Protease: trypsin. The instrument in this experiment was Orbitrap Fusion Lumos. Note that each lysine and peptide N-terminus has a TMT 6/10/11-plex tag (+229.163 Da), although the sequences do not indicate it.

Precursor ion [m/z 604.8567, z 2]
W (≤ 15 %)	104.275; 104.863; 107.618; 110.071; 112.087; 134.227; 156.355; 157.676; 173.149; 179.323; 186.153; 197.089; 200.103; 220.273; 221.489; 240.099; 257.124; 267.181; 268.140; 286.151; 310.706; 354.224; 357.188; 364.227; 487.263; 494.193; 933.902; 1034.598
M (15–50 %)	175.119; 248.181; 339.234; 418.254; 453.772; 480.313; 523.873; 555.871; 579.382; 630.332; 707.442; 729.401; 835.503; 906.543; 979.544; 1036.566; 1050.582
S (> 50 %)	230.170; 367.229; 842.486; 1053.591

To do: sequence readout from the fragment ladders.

The precursor sits at m/z 604.8567 with charge 2+, so the neutral mass is 1207.699 Da.

Here is the y series, read from the C-terminus and starting from water plus a proton (19.018):
y1 175.119: +156.101 = R
y? 630.332: +455.213 = an unresolved gap
y? 729.401: +99.069 = V
y? 842.486: +113.085 = L/I
From the final y ion to the full peptide (MH+): 366.22 = H with the terminal +229.16

b ions, from the N-terminus, starting at a proton (1.007):
b1 367.229: +366.222 = H with the terminal +229.16
b2 480.313: +113.084 = L/I
b3 579.382: +99.069 = V
b4 707.442: +128.060 = Q
b5 835.503: +128.061 = Q
b6 906.543: +71.040 = A
b7 1034.598: +128.055 = Q
What remains between the final b ion and the whole peptide (MH+, less water)? 156.10 = R

HIVQQAQR, calculated mass 1207.699 Da, is the peptide that was matched. Telling L from I takes more than these masses.

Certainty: 99%
Fragment ions: intact tag (230.170), y7 (842.486), b1 (367.229), b2 (480.313), y6 (729.401), b4 (707.442), b3 (579.382), y1 (175.119), b5 (835.503), a1 (339.234), b5^2 (418.254), b6^2 (453.772), y5 (630.332), b6 (906.543), b7 (1034.598), b4^2 (354.224), y2-NH3 (286.151), y3-NH3 (357.188), internal-QA (200.103), internal-QQ (257.124), H immonium (110.071), R-NH3 immonium (112.087)